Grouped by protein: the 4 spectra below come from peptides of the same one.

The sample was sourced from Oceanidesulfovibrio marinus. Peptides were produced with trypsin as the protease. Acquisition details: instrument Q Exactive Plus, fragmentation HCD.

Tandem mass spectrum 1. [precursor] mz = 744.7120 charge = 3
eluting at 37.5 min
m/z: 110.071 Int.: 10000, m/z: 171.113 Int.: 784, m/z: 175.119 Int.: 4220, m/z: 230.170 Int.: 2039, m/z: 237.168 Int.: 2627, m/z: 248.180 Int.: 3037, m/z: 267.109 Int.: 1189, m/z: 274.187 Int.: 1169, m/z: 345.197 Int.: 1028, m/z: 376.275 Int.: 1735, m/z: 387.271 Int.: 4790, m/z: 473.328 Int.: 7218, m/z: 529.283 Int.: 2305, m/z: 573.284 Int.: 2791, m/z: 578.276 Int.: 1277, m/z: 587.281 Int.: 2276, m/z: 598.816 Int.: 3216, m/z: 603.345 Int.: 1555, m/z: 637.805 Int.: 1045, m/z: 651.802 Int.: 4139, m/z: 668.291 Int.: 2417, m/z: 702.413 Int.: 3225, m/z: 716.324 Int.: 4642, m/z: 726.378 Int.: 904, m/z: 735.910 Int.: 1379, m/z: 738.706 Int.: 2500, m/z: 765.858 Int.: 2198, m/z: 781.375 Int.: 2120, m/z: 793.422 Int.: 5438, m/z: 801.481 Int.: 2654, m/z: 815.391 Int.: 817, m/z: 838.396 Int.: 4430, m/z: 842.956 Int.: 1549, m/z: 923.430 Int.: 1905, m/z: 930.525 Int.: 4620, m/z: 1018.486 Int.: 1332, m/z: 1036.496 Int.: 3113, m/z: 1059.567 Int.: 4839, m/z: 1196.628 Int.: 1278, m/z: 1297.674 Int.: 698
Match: [TMT6plex]-DYC[Carbamidomethyl]LGPTHEEVVTDLVR
Match confidence: 99%
Competing matches: none
Peak assignments: Imm-H at 110.071, y9 at 1059.567, y3 at 387.271, b10++ at 716.324, y8 at 930.525, b5 at 838.396, y1 at 175.119, b9++ at 651.802, y6 at 702.413, y10++ at 598.816, b7 at 1036.496, y7 at 801.481, precursor-H2O+++ at 738.706, b3 at 668.291, b8++ at 587.281, b11++ at 765.858, b4 at 781.375, cleaved tag at 230.170, b14++ at 923.430, y5 at 603.345, b7-H2O at 1018.486, y10 at 1196.628, b8-H2O++ at 578.276, internal-HE at 267.109, y2 at 274.187, b1 at 345.197, y13++ at 726.378, b12++ at 815.391, internal-LG at 171.113, y11 at 1297.674

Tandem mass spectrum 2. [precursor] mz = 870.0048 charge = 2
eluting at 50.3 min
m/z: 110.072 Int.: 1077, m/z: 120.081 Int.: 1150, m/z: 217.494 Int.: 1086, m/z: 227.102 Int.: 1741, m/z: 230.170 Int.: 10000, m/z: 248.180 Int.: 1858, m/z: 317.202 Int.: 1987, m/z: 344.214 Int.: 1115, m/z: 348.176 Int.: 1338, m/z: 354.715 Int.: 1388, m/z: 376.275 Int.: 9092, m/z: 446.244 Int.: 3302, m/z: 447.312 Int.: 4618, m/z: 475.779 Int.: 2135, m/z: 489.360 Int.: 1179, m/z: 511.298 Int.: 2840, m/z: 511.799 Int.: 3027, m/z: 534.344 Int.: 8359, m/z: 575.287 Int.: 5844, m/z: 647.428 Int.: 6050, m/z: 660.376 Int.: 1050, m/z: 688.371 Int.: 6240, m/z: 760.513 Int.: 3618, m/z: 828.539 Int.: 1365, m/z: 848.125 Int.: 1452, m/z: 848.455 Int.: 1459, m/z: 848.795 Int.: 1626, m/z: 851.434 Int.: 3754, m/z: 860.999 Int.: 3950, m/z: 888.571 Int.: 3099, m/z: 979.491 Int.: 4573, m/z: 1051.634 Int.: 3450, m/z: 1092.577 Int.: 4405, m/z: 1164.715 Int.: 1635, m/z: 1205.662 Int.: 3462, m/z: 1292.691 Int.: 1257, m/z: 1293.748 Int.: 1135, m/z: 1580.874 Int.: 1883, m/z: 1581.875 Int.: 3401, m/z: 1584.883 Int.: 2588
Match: [TMT6plex]-SEELYQLLSAK[TMT6plex]
Match confidence: 99%
Competing matches: none
Peak assignments: cleaved tag at 230.170, y1 at 376.275, y3 at 534.344, b4 at 688.371, y4 at 647.428, b3 at 575.287, y2 at 447.312, b6 at 979.491, b7 at 1092.577, precursor-H2O++ at 860.999, b5 at 851.434, y5 at 760.513, b8 at 1205.662, y7 at 1051.634, b2 at 446.244, y6 at 888.571, b1 at 317.202, y8 at 1164.715, b9 at 1292.691, a4 at 660.376

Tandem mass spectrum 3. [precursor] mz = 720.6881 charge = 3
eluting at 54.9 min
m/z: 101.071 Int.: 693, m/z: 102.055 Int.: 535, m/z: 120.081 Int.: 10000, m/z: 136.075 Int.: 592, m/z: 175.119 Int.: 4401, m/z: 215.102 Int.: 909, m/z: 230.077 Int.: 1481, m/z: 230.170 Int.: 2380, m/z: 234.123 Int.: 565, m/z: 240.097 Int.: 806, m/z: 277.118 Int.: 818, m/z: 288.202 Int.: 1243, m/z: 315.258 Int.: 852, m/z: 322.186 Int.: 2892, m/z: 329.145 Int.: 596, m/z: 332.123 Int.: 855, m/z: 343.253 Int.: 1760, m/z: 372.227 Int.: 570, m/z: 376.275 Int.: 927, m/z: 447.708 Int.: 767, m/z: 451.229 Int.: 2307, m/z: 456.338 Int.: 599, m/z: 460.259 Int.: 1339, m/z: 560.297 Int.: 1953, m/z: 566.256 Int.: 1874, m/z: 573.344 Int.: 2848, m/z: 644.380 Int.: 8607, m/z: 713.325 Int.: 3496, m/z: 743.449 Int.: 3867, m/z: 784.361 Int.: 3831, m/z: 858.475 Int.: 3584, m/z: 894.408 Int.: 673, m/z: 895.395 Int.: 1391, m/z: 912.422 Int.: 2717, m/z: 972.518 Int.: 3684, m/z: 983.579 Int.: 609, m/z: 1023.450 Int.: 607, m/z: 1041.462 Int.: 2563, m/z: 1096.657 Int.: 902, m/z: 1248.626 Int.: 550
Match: [TMT6plex]-TELAVDNFEQAFDEFR
Match confidence: 99%
Competing matches: none
Peak assignments: Imm-F at 120.081, b4 at 644.380, y1 at 175.119, b5 at 743.449, y6 at 784.361, b7 at 972.518, b6 at 858.475, y5 at 713.325, y2 at 322.186, b3 at 573.344, y7 at 912.422, y8 at 1041.462, cleaved tag at 230.170, y3 at 451.229, y4 at 566.256, internal-DN at 230.077, y7-NH3 at 895.395, b2 at 460.259, internal-VD at 215.102, internal-FE at 277.118, y7-H2O++ at 447.708, Imm-Q at 101.071, y7-H2O at 894.408, y8-H2O at 1023.450, internal-VDN at 329.145, b9 at 1248.626, Imm-E at 102.055

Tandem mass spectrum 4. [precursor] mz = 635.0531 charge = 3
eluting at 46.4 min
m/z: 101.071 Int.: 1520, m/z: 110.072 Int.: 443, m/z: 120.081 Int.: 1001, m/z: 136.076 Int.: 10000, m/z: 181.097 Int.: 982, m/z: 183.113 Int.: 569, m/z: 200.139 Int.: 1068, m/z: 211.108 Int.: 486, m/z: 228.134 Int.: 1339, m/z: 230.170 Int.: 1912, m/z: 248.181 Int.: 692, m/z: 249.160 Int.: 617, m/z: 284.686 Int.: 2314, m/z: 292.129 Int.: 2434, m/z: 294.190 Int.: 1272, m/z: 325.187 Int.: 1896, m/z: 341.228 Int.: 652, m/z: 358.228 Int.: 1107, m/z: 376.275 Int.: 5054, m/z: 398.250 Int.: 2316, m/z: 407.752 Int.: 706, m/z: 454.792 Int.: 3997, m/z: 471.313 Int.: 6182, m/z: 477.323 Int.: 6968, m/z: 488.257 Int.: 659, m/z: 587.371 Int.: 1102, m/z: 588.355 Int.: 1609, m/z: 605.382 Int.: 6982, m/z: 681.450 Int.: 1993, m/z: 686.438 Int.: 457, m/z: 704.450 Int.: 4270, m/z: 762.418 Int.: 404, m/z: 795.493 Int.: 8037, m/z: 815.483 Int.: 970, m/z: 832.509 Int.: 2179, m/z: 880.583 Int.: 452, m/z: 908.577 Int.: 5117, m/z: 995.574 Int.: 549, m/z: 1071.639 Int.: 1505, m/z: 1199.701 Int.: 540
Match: [TMT6plex]-QLPLNLYQVQTK[TMT6plex]
Match confidence: 99%
Competing matches: none
Peak assignments: Imm-Y at 136.076, b5 at 795.493, y3 at 605.382, y2 at 477.323, b2 at 471.313, b6 at 908.577, y1 at 376.275, y4 at 704.450, internal-YQ at 292.129, y5 at 832.509, b4 at 681.450, cleaved tag at 230.170, internal-PLN at 325.187, y3-NH3 at 588.355, Imm-Q at 101.071, b7 at 1071.639, internal-LN at 228.134, y3-H2O++ at 294.190, b1 at 358.228, y3-H2O at 587.371, internal-LN-CO at 200.139, y5-NH3 at 815.483, y5-H2O++ at 407.752, y6 at 995.574, b8 at 1199.701, y4-H2O at 686.438, a6 at 880.583

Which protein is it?
Proline--tRNA ligase (proS, A0A6P1ZGF5).

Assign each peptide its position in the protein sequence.
DYCLGPTHEEVVTDLVR (103-119), QLPLNLYQVQTK (127-138), SEELYQLLSAK (490-500), TELAVDNFEQAFDEFR (552-567).

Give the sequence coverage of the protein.
56 of 576 residues, which is 10%.